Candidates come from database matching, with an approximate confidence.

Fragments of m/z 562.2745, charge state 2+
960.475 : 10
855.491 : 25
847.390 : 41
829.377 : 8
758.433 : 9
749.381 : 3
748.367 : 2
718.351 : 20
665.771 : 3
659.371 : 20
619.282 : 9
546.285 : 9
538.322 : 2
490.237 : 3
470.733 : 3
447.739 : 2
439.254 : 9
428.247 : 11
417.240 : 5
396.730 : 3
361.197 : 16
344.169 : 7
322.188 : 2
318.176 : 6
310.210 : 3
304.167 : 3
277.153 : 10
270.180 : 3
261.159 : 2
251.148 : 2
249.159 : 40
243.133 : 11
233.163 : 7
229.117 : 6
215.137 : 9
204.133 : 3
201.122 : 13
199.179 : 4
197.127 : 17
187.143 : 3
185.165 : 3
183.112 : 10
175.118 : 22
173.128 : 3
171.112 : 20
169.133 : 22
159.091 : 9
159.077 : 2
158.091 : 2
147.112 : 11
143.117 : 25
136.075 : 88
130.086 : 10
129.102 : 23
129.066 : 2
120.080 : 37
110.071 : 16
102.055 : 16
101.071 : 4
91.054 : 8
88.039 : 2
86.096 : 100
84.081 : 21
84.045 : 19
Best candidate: YLEVEEWR
Confidence in the match: very high, 99%
Also possible: none close
Mods: none | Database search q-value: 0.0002 | Protein match: Transcription elongation factor, mitochondrial (MEDL_20937, A0A8S3RD61) | Position in protein: 237-244
Annotated peaks: imm E-H2O = 84.045, imm L/I = 86.096, imm E = 102.055, imm Y = 136.075, y1-NH3 = 158.091, imm W = 159.091, y1 = 175.118, int(EV-CO) = 201.122, int(LE-CO) = 215.137, int(EV) = 229.117, int(LE) = 243.133, a2 = 249.159, b2 = 277.153, y2-NH3 = 344.169, y2 = 361.197, y3 = 490.237, y4 = 619.282, y5 = 718.351, y6-H2O = 829.377, y6 = 847.390, y7 = 960.475

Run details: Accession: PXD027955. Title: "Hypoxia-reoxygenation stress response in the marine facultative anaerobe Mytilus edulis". The specimen is from Mytilus edulis. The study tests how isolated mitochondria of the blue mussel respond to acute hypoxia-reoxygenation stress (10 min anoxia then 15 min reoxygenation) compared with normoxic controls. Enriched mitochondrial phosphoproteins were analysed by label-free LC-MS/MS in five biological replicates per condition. The sample: material: digestive gland mitochondria; extract: phosphoprotein enrichment; treatment: normoxic control. The protease used was trypsin. Note that the instrument was Q Exactive.